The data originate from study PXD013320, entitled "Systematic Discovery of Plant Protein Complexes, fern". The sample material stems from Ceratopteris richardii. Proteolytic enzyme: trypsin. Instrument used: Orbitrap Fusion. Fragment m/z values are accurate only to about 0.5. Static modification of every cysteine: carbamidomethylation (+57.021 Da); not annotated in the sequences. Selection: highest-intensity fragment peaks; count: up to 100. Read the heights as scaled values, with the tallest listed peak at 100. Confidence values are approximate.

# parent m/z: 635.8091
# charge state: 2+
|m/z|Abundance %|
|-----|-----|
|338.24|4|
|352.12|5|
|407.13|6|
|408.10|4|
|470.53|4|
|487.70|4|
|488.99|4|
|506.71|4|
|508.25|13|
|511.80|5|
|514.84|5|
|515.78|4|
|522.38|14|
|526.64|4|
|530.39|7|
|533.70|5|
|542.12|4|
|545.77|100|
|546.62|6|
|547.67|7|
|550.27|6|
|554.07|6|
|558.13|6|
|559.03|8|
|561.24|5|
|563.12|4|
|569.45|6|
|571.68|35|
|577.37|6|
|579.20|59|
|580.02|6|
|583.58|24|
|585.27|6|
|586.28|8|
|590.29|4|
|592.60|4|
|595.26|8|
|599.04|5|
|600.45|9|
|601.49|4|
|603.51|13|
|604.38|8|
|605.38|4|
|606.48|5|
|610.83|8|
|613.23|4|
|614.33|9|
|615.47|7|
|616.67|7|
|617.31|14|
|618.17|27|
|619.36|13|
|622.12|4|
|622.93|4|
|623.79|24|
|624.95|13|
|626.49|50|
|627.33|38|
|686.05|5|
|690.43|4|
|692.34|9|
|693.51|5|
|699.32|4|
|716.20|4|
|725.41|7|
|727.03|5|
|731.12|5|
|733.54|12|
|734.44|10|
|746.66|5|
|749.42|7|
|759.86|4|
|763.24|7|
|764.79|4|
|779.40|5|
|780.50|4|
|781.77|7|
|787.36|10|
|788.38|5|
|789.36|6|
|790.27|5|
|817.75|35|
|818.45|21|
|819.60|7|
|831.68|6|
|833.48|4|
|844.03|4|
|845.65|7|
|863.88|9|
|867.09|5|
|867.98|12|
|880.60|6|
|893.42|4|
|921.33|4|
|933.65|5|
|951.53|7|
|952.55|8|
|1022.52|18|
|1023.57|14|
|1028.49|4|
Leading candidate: TM[Oxidation]ASDGIAGLYR
Estimated confidence: very strong, 99%
Calculated monoisotopic mass: 1269.6023 Da; Backbone bonds with an ion: 7 of 11; Precursor neutral mass: 1269.604 Da
Peak assignments: 338.24 y(2), 407.13 b(4), 508.25 y(4), 579.20 b(6), 580.02 b(6) iso1, 626.49 precursor-H2O²⁺, 692.34 b(7) or y(6), 749.42 y(7), 763.24 b(8), 951.53 y(9), 1022.52 y(10), 1023.57 y(10) iso1